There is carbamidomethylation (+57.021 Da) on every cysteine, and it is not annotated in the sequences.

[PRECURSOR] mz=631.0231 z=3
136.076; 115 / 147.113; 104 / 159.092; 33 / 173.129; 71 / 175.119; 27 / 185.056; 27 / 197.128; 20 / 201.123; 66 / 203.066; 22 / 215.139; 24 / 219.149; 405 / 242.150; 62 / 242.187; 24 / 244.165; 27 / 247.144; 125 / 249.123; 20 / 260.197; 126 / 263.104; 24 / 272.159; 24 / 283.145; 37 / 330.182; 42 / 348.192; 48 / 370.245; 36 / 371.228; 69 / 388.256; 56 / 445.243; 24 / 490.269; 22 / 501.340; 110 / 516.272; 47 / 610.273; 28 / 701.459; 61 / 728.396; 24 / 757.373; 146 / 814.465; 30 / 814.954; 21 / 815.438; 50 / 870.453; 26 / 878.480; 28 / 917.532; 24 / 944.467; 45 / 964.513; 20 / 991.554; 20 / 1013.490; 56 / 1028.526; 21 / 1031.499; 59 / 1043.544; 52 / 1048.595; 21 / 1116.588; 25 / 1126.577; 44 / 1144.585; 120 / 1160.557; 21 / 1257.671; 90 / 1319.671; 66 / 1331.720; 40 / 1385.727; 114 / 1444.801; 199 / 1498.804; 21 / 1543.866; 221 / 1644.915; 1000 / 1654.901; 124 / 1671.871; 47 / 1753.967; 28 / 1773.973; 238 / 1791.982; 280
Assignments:
mz,ion
147.113,y1 +K
260.197,y2 +L
388.256,y3 +Q
501.340,y4 +L
701.459,y6 +SI
917.532,y8 +SE
1331.720,y11 +REE
1444.801,y12 +L
1543.866,y13 +V
1644.915,y14 +T
1791.982,y15 +F
247.144,b2 +VF
348.192,b3 +T
242.187,y2-H2O
370.245,y3-H2O
371.228,y3-NH3
1773.973,y15-H2O
330.182,b3-H2O
1043.544,b9-H2O
219.149,a2
173.129,internal-TV-CO
201.123,internal-TV
242.150,internal-LQ
249.123,internal-FT
Peptide candidates:
1. VFTVLREESESILQLK (0.99)
Modifications: none; Elemental formula: C85H143N21O27; Calculated monoisotopic mass: 1890.0462 Da; Precursor error: +0.7 ppm; Observed mass: 1890.047 Da

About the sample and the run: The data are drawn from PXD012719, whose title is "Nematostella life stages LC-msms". The sample originates from Nematostella vectensis. The peptides come from proteins digested with trypsin. MS/MS acquired on Q Exactive. The peak lists were processed by MaxQuant, which moves fragments of known charge to their 1+ m/z.